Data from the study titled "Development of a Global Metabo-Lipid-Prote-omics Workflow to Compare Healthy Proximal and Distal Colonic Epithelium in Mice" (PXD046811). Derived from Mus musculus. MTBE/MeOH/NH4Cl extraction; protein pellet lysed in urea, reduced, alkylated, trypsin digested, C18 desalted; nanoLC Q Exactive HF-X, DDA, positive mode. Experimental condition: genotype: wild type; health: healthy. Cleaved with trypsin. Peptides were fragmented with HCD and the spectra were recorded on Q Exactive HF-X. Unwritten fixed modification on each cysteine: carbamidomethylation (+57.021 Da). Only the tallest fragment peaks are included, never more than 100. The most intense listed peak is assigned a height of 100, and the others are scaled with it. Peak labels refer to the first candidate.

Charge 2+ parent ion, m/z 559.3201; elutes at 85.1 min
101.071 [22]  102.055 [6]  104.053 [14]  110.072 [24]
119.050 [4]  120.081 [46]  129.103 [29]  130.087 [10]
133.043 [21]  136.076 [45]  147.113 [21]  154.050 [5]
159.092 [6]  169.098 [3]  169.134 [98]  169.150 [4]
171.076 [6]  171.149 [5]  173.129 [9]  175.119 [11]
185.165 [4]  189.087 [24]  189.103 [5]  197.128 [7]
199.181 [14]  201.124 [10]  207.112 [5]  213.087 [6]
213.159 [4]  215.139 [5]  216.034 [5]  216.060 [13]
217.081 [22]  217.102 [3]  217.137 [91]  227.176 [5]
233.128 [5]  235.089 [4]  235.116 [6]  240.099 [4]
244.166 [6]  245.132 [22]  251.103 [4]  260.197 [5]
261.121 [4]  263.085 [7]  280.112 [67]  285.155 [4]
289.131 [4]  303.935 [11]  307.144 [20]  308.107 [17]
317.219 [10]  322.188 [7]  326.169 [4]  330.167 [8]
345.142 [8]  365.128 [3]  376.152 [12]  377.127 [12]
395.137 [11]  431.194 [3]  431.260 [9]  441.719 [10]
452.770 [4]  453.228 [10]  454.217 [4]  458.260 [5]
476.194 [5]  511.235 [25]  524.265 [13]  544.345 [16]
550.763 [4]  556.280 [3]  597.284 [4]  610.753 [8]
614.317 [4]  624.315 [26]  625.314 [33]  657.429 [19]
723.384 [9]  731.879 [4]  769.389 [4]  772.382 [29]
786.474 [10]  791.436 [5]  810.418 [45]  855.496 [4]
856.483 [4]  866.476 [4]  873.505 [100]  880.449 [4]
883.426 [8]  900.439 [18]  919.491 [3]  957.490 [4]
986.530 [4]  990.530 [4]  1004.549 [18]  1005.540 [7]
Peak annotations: 147.113 (y1 +K); 260.197 (y2 +I); 317.219 (y3 +G); 431.260 (y4 +N); 544.345 (y5 +L); 657.429 (y6 +I); 786.474 (y7 +E); 873.505 (y8 +S); 1004.549 (y9 +M); 245.132 (b2 +LM); 129.103 (y1-H2O); 130.087 (y1-NH3); 855.496 (y8-H2O); 856.483 (y8-NH3); 986.530 (y9-H2O); 556.280 (b5-H2O); 217.137 (a2); 285.155 (LNG internal); 330.167 (SEI internal); 102.055 (immonium E); 104.053 (immonium M)
ID: LMSEILNGIK
How sure: secure
Mods: none; Elemental formula: C49H88N12O15S; Calculated monoisotopic mass: 1116.6213 Da; Explained intensity: 30%; Backbone bonds with an ion: 9 of 9; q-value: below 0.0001; Protein match: ATP-binding cassette sub-family C member 3 (Abcc3, B2RX12); Location: 489-498; Protein's organism: Mus musculus
Further peaks fit a co-eluting peptide: CFSVLGFCK, charge 2, m/z 559.26; its peaks: 307.144 (y2); 308.107 (b2); 395.137 (b3); 511.235 (y4); 624.315 (y5); 723.384 (y6); 810.418 (y7); 957.490 (y8)